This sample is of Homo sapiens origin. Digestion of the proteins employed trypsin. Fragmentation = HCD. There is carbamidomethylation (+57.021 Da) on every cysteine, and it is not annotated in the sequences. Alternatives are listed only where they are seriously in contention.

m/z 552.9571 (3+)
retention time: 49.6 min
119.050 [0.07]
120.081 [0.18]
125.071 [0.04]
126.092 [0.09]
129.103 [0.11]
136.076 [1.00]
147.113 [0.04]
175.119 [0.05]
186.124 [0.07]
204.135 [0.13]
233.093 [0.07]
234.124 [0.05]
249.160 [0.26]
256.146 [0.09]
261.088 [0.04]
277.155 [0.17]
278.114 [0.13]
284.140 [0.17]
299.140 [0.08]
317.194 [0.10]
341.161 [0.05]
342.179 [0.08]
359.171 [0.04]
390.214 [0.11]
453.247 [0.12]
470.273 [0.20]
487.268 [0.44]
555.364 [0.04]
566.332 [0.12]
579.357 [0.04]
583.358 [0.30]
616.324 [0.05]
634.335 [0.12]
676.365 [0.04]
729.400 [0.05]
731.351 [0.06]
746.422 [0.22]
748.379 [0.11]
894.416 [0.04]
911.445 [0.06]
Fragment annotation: y1 +K (147.113) | y2 +G (204.135) | y3 +W (390.214) | y4 +P (487.268) | y5 +F (634.335) | y6 +N (748.379) | y7 +Y (911.445) | b3 +(+42.01)-KGN (342.179) | b4 +K (470.273) | b5 +L (583.358) | b6 +Y (746.422) | y1-H2O (129.103) | y2-H2O (186.124) | y6-NH3 (731.351) | y7-NH3 (894.416) | b4-NH3 (453.247) | b5-NH3 (566.332) | b6-NH3 (729.400) | a5 (555.364) | internal LY-CO (249.160) | internal PW-CO (256.146) | internal LY (277.155) | internal YN (278.114) | internal PW (284.140) | internal PWG (341.161) | internal NFP (359.171) | imm(F) (120.081) | imm(Y) (136.076)
Assignment: (+42.01)-KGNKLYYNFPWGK - high
Modified residues: acetylation on the N-terminus; Elemental formula: C81H113N19O19; Monoisotopic mass: 1655.8460 Da; Error: +2.1 ppm; Matched intensity: 86%; Backbone bonds with an ion: 10 of 12; Source protein: DNA polymerase subunit gamma-2 (POLG2, Q9UHN1); Measured neutral mass: 1655.849 Da